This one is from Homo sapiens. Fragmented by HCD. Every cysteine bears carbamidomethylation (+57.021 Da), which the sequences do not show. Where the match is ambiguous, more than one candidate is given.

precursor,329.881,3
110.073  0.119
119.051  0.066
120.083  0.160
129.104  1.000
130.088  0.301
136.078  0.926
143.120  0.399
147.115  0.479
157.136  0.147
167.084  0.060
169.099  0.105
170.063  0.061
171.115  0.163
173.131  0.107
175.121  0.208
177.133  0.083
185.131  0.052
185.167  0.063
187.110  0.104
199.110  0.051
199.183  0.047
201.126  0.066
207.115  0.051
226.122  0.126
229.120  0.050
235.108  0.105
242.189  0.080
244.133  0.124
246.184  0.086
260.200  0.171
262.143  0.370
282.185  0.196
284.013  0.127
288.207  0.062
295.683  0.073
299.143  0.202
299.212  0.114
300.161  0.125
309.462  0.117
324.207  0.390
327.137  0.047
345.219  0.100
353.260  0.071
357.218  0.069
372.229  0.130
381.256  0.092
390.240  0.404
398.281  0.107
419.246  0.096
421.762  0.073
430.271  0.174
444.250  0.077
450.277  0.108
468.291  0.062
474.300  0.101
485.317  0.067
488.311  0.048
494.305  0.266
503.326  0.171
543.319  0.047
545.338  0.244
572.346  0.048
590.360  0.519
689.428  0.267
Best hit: KGLVSIKDK (prob. 99%)
Molecular formula: C44H82N12O13; Neutral mass: 986.621 Da
Assigned peaks: y1-H2O = 129.104; y1-NH3 = 130.088; internal GL-CO = 143.120; y1 = 147.115; b2-NH3 = 169.099; internal GL = 171.115; internal SI-CO = 173.131; y3-NH3^2+ = 187.110; internal SI = 201.126; internal IK = 242.189; y2-H2O = 244.133; y2 = 262.143; b3-NH3 = 282.185; y5^2+ = 295.683; b3 = 299.212; precursor-NH3^3+ = 324.207; y6^2+ = 345.219; internal IKD = 357.218; y3-H2O = 372.229; b4-NH3 = 381.256; y3 = 390.240; b4 = 398.281; y8-NH3^2+ = 421.762; y8^2+ = 430.271; internal SIKD = 444.250; b5-NH3 = 468.291; b5 = 485.317; y4 = 503.326; y5-H2O = 572.346; y5 = 590.360; y6 = 689.428